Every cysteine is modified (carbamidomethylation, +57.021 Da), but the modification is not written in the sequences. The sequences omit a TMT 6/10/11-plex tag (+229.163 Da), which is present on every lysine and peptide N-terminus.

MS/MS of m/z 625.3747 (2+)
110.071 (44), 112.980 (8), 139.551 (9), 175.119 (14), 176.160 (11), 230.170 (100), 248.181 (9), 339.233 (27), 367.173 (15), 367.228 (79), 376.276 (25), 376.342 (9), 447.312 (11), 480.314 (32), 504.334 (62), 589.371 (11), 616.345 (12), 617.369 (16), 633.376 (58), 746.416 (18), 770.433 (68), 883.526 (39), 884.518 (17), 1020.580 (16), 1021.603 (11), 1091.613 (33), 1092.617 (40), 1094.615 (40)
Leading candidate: HLHEGAK
Conf.: near certain
Mods: only the fixed ones
Intensity explained: 72%
Observed mass: 1248.735 Da
Order not fixed by the main ion series: none
Fragment assignments:
376.276  y1
447.312  y2
504.334  y3
633.376  y4
770.433  y5
883.526  y6
367.228  b1
480.314  b2
617.369  b3
746.416  b4
616.345  y4-17
339.233  a1
589.371  a3
110.071  imm(H)
230.170  cleaved tag

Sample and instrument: In terms of species, the sample is from Homo sapiens. Conditions of this sample: material: vitreous humor. Cleavage enzyme: trypsin. Mass spectrometer: Orbitrap Exploris 480. Fragmentation method: HCD.